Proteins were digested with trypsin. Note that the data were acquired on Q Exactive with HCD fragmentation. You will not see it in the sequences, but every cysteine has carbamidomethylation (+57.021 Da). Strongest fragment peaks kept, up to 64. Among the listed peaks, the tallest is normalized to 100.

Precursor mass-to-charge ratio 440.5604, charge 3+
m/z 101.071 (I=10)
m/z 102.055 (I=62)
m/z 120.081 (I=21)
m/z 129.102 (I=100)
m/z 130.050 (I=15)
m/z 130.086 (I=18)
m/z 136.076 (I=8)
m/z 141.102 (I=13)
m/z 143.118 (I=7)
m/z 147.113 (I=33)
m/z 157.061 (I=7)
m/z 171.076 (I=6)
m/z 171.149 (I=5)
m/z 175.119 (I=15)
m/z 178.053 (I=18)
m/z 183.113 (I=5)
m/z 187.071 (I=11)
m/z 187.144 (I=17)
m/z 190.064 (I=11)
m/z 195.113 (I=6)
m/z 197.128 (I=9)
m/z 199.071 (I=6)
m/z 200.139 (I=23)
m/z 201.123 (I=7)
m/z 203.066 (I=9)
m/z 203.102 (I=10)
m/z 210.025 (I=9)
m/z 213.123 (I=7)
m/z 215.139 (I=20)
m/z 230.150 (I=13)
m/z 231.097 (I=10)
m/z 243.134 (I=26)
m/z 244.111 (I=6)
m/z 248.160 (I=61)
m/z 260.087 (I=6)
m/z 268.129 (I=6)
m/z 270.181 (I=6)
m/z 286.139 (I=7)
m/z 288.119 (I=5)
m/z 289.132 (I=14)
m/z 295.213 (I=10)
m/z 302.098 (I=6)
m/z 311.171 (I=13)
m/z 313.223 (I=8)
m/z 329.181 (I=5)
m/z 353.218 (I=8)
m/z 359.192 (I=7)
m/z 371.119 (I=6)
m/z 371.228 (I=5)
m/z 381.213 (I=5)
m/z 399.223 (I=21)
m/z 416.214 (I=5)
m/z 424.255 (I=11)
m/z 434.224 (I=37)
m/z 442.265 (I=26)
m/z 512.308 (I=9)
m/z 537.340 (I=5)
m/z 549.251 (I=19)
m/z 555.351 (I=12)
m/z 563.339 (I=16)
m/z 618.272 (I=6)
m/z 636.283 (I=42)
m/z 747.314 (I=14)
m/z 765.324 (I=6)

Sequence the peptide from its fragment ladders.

Precursor at m/z 440.5604 and 3+, hence neutral mass 1318.659 Da.

We read the y series from the C-terminus, starting from water plus a proton (19.018):
y1 147.113: +128.095 = K
y2 248.160: +101.047 = T
y 434.224: +186.064 = a gap that fits W, or A + D, or E + G (order open)
y 549.251: +115.027 = D
y 636.283: +87.032 = S
y 765.324: +129.041 = E
Subtracting the last y ion from MH+: 554.34 = a stretch that the mass alone does not identify

b series | from N-terminus | start H+ (1.007):
b2 200.139: +199.132 = a gap that fits A + K (order open)
b3 313.223: +113.084 = L/I
b4 442.265: +129.042 = E
b5 555.351: +113.086 = L/I

These steps get as far as [199.132 Da]LELESD[186.064 Da]TK, leaving the gaps open. Read L as L or I.

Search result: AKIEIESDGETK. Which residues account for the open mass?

The gap of 199.132 is AK, calculated 199.132.
The gap of 186.064 is GE, calculated 186.064.
Peptide mass: 1318.662 Da (calculated).

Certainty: firm
Labelled peaks:
imm. E	102.06
y1-H2O	129.10
y1-NH3	130.09
y1	147.11
b2-NH3	183.11
b2	200.14
b4-NH3++	213.12
y2-H2O	230.15
y2	248.16
int(SDG)	260.09
int(GET)	288.12
b3-H2O	295.21
int(DGE)	302.10
b3	313.22
int(KIE-H2O)	353.22
y3-H2O	359.19
int(KIE)	371.23
y4-H2O	416.21
b4-H2O	424.26
y4	434.22
b4	442.27
b5-H2O	537.34
y5	549.25
b5	555.35
y6-H2O	618.27
y6	636.28
y7-H2O	747.31
y7	765.32